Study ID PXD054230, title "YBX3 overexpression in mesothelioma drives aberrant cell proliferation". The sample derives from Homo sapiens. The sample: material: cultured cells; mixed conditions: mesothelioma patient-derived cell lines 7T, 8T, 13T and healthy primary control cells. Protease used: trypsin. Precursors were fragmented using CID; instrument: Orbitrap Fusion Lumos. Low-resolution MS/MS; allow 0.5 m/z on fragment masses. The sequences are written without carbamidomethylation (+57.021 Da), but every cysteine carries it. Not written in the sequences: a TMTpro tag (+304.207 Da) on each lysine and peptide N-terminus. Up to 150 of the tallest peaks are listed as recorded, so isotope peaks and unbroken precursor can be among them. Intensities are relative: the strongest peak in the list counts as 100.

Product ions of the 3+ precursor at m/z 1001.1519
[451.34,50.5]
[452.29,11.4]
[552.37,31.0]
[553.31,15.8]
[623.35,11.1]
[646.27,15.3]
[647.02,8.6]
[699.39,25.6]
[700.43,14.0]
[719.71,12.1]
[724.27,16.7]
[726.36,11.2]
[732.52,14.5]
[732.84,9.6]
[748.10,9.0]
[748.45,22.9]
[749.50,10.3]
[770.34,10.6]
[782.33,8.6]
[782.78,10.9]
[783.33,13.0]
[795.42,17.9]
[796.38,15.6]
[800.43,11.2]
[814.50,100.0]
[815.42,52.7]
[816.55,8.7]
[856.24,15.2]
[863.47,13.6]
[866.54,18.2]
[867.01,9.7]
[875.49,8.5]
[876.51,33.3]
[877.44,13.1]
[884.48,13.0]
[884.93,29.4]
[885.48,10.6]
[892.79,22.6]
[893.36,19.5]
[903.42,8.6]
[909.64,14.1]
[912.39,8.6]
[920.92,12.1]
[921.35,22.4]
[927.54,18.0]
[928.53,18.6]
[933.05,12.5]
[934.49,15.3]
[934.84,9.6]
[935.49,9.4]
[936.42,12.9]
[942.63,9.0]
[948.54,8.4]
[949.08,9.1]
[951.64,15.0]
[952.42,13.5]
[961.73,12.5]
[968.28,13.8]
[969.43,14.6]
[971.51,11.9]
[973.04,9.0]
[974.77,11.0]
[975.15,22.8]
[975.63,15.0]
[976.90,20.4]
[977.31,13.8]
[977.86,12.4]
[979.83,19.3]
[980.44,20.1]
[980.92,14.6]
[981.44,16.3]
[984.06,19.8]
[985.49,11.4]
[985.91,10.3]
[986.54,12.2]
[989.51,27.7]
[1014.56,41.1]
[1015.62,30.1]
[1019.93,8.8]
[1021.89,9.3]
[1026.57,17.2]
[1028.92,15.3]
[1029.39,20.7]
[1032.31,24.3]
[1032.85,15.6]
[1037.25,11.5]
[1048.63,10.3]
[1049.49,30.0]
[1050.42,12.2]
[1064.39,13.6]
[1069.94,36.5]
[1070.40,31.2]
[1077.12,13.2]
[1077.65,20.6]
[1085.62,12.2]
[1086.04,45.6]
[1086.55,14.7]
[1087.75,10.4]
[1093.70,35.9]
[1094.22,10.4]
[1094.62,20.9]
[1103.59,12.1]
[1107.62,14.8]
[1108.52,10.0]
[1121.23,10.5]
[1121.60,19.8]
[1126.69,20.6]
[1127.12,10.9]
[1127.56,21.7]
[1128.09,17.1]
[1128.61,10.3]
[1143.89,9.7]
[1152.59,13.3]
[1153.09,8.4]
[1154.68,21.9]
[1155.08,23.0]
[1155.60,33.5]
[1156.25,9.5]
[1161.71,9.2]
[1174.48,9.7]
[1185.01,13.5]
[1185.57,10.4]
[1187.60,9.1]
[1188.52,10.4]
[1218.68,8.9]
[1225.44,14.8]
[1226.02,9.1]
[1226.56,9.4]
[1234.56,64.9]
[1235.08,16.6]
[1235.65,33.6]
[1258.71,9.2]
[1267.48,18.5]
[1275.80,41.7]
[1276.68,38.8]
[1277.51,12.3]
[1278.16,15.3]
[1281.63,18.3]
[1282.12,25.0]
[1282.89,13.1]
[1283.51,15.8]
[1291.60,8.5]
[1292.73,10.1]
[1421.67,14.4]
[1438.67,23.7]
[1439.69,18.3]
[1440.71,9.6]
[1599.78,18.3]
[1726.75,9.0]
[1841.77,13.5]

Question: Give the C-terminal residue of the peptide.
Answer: Lysine (K).

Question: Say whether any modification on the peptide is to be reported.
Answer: Negative.

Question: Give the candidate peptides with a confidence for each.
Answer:
1. SQDIDADGQGFCQGGFSIDFTK	99%

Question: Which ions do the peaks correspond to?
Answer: 814.50 -> y4 | 1234.56 -> b9 | 815.42 -> y4 13C | 451.34 -> y1 | 1275.80 -> y9 | 1014.56 -> y6 | 1276.68 -> y9 13C | 1069.94 -> y17++ | 552.37 -> y2 | 1015.62 -> y6 13C | 1049.49 -> b7 | 699.39 -> y3 | 1438.67 -> b11 | 748.45 -> b4 | 1127.56 -> y18++ | 976.90 -> y15++ | 1439.69 -> b11 13C | 927.54 -> y5 | 934.49 -> b6 | 700.43 -> y3 13C | 863.47 -> b5 | 884.48 -> y13++ | 1050.42 -> b7 13C | 920.92 -> b15++ | 452.29 -> y1 13C | 749.50 -> b4 13C | 1161.71 -> y7 | 1258.71 -> y9-NH3 | 1726.75 -> b13 | 1218.68 -> y8 | 782.33 -> y11++ | 1291.60 -> b10 | 948.54 -> y14++

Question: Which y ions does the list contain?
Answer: y1, y2, y3, y4, y5, y6, y7, y8, y9, y11, y13, y14, y15, y17 and y18.

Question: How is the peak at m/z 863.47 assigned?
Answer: The signal at m/z 863.47 is annotated b5: the first 5 residues (SQDID), charge 1+.

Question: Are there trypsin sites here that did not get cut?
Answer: Missed cleavages: none.

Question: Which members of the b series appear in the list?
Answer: b4, b5, b6, b7, b9, b10, b11, b13 and b15.